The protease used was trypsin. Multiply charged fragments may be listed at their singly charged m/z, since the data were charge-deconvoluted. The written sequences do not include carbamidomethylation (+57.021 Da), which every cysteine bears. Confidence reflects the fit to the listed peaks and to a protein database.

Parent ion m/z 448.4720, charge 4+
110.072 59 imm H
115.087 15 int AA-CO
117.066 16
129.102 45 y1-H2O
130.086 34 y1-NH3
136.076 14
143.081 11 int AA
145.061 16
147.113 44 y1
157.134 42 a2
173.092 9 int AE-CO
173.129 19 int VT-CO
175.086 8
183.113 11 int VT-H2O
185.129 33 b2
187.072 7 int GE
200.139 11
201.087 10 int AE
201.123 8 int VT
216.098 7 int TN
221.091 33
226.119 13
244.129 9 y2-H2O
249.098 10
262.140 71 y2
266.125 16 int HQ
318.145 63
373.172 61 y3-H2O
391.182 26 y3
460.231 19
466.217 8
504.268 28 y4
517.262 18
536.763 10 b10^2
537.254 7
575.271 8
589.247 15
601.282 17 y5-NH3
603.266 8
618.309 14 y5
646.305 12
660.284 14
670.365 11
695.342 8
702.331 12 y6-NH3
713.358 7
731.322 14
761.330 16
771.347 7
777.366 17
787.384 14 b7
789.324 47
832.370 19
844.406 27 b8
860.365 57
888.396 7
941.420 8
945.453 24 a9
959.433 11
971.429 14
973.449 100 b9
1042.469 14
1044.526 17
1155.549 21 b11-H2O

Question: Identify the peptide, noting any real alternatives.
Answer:
* LAAEHQHGEVTNLEDK | confident, 99%

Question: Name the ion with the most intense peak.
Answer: The peak at m/z 973.449 is b9: the first 9 residues (LAAEHQHGE), charge 1+.

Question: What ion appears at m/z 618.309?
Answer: m/z 618.309 = y5; the last 5 residues (NLEDK), charge 1+.